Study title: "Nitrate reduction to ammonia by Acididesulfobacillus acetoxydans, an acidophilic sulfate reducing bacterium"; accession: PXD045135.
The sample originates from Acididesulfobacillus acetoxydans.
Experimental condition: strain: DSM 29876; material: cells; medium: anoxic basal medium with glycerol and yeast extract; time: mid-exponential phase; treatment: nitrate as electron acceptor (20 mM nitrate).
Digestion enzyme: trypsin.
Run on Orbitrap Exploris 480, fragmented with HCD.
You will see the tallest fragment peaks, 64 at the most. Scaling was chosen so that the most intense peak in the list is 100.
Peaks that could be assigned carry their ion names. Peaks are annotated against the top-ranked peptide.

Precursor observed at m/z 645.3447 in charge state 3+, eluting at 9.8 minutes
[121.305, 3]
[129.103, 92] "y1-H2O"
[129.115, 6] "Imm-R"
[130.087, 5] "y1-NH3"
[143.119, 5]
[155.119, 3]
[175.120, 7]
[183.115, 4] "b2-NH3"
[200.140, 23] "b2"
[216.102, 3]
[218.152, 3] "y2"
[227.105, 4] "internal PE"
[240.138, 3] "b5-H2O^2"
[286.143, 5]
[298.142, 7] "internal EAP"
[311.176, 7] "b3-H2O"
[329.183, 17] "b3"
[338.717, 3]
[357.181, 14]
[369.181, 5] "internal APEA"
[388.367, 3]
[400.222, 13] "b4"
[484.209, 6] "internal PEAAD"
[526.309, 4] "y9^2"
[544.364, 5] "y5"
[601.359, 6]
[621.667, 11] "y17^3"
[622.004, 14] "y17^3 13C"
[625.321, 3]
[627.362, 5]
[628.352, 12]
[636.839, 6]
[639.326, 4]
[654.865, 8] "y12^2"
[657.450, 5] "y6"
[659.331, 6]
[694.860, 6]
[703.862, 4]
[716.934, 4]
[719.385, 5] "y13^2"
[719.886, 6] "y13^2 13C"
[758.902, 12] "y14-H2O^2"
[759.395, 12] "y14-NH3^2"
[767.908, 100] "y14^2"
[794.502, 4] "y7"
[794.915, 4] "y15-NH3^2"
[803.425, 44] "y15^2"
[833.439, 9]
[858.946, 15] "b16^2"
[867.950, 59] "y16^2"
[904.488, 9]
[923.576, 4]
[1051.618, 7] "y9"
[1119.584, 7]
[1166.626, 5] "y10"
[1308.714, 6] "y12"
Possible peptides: {"AKEAPEAADQEHLRGLAK": "99%"}
Mods: none | Molecular formula: C82H136N26O28 | Monoisotopic mass: 1933.0017 Da | Error: +5.4 ppm | Matched intensity: 80% | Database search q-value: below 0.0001 | Taxon: Acididesulfobacillus acetoxydans | Neutral mass: 1933.012 Da | Order taken from the database: Q10-E11, R14-L16, A17-K18